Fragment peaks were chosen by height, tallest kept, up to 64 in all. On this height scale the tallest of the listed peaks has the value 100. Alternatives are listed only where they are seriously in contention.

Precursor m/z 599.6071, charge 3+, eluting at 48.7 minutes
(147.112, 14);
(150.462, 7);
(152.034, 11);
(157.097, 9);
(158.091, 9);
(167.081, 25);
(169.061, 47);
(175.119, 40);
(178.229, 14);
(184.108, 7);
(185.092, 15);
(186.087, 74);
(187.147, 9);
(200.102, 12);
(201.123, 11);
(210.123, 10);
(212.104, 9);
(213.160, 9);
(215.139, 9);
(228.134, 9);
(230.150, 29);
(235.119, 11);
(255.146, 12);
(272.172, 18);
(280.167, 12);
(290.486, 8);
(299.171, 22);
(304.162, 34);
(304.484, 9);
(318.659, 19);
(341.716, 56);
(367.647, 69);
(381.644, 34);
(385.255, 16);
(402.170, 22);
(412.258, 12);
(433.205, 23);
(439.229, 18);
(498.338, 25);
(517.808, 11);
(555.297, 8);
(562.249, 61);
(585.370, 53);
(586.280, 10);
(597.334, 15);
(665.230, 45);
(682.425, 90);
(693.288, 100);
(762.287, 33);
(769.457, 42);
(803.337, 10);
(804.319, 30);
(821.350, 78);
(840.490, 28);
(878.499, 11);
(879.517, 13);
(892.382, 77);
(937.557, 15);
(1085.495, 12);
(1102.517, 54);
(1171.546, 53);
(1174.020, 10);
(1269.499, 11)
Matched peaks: y1 +R (175.12), y2 +P (272.17), y3 +I (385.26), y4 +I (498.34), y5 +S (585.37), y6 +P (682.43), y6++ (341.72), y7 +S (769.46), y8 +A (840.49), y9 +P (937.56), y10++ +P (517.81), y1-NH3 (158.09), b3-H3PO4 (255.15), b7-H3PO4 (665.23), b8-H3PO4 (762.29), b8-H3PO4++ (381.64), b16-NH3++ (803.34)
Call: KGS[+79.9663]DGAS[+79.9663]PPASPSIIPR, probability 0.99
Mods: phosphorylation on S3 and phosphorylation on S7
Calculated monoisotopic mass: 1795.7907 Da
Matched intensity: 32%
Cleavages seen: 10 of 16
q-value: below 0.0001
Protein: Mitogen-activated protein kinase kinase kinase 10 (Map3k10, Q66L42)
Neutral mass: 1795.799 Da

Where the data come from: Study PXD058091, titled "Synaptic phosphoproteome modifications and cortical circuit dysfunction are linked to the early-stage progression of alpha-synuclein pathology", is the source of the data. Derived from Mus musculus. Experimental condition: strain: C57; material: sensorimotor cortex homogenate; treatment: monomeric alpha-synuclein (control); time: 3 months post-injection; extract: phosphopeptide enrichment (PolyMAC). Enzyme used for proteolysis: trypsin. MS instrument: Orbitrap Fusion Lumos | fragmentation: HCD.